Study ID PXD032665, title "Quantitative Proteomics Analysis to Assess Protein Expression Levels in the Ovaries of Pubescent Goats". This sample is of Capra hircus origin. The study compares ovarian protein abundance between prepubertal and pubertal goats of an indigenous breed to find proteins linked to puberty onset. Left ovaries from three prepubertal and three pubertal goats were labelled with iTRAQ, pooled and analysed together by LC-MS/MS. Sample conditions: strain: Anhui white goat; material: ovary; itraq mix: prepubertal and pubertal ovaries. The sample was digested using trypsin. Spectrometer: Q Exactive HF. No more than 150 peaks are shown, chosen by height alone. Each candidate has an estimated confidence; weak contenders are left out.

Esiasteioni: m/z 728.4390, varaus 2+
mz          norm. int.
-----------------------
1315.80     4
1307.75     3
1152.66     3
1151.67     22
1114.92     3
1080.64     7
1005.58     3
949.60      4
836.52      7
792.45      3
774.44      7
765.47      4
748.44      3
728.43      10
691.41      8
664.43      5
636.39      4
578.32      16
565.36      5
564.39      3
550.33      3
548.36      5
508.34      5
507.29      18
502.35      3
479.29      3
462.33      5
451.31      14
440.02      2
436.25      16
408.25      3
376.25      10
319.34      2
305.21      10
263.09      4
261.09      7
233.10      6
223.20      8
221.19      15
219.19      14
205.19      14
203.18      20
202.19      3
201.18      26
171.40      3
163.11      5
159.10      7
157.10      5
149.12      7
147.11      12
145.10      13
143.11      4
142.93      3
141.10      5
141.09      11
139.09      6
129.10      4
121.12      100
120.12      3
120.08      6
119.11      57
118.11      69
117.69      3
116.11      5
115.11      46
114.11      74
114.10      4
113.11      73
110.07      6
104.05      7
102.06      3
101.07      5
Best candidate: [iTRAQ8plex]-MAALTVGGK[iTRAQ8plex] (0.99)
Chemical formula: C50[13C]14H114N16[15N]2O17S
Monoisotopic mass: 1454.8740 Da
Precursor error: -7.3 ppm
Backbone bonds with an ion: 8 of 8
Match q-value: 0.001
What each peak is: imm(M) 104.05, tag reporter 113.11, tag reporter 114.11, tag reporter 115.11, tag reporter 116.11, tag reporter 118.11, tag reporter 119.11, tag reporter 120.12, tag reporter 121.12, whole tag 305.21, a1 408.25, b1 436.25, y1 451.31, a2 479.29, b2 507.29, y2 508.34, a3 550.33, y3 565.36, b3 578.32, y4 664.43, b4 691.41, y5-NH3 748.44, y5 765.47, b5-H2O 774.44, b5 792.45, y7 949.60, b8 1005.58